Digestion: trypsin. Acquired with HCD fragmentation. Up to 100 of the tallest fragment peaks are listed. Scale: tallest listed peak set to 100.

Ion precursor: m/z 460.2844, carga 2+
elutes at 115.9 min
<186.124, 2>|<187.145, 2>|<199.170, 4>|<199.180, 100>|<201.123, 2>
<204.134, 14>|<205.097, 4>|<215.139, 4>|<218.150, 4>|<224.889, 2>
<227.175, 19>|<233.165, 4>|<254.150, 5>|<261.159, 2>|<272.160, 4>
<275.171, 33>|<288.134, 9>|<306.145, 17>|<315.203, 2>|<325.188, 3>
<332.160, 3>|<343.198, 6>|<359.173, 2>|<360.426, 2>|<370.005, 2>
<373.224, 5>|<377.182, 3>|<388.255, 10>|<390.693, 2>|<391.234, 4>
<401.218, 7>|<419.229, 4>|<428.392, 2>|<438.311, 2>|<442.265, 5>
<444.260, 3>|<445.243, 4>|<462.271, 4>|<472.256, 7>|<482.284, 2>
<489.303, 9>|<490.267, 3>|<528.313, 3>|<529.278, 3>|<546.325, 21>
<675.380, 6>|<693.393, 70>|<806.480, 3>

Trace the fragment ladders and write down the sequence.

Precursor m/z 460.2844 at 2+ works out to 918.554 Da neutral mass.

Stepping through the y ions from the C-terminus, beginning from water plus a proton (19.018):
y2 204.134: +185.116 = possibly G + K (order not shown)
y3 275.171: +71.037 = A
y4 388.255: +113.084 = L/I
y5 489.303: +101.048 = T
y6 546.325: +57.022 = G
y7 693.393: +147.068 = F
y8 806.480: +113.087 = L/I
Whole peptide (MH+) minus the last y ion: 113.08 = L/I

Partial sequence: LLFGTLA[gap 185.116]. Any L could be I.

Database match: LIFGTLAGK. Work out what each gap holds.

GK accounts for the 185.116 gap (calc. 185.116).
Total: 918.554 Da calculated, 918.554 Da from the precursor.

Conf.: very high, 99%
Marked peaks:
mz,ion
199.180,a2
693.393,y7
275.171,y3
546.325,y6
227.175,b2
306.145,internal FGT
204.134,y2
388.255,y4
288.134,internal FGT-H2O
489.303,y5
343.198,internal GTLA
675.380,y7-H2O
254.150,internal GTL-H2O
205.097,internal FG
233.165,internal IF-CO
272.160,internal GTL
215.139,internal TL
419.229,internal IFGT
806.480,y8
528.313,y6-H2O
186.124,y2-H2O
187.145,internal TL-CO
261.159,internal IF